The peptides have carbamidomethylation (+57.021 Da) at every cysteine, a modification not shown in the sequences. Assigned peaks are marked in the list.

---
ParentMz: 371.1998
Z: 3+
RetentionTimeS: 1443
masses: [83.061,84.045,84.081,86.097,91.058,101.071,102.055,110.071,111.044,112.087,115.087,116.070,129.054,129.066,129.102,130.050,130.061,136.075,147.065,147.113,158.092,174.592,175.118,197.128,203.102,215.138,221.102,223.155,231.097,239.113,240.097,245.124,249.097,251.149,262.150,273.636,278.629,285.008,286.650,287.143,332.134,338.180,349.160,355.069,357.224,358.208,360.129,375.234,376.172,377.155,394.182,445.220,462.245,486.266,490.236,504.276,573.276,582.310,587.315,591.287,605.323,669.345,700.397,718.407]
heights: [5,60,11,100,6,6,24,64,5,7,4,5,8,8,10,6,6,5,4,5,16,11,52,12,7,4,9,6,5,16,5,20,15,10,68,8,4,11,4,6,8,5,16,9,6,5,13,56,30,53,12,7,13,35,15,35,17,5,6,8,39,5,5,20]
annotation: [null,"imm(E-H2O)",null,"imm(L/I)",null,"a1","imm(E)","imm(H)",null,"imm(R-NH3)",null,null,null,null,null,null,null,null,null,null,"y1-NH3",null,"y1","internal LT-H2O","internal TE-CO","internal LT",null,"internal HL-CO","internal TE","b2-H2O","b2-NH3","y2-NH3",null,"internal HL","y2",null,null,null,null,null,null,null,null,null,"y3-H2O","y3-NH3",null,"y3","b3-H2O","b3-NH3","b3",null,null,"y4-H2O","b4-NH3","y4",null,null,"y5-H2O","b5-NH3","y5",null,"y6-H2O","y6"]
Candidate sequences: {"QQHLTELSR": "confident"}
Modifications: none; Molecular formula: C46H78N16O16; Calculated monoisotopic mass: 1110.5782 Da; Precursor mass error: -0.5 ppm; Explained intensity: 76%; Bonds covered: 6 of 8; From protein: Septin (MEDL_22122, A0A8S3RF37); Position in protein: 324-332; Measured neutral mass: 1110.578 Da

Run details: Sample from Mytilus edulis. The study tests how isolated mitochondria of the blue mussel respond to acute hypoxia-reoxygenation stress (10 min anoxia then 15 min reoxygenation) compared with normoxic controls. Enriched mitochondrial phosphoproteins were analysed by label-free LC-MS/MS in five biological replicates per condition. The sample: material: digestive gland mitochondria; extract: phosphoprotein enrichment; treatment: hypoxia-reoxygenation (10 min anoxia, 15 min reoxygenation). Enzyme used for proteolysis: trypsin. The data come from Q Exactive.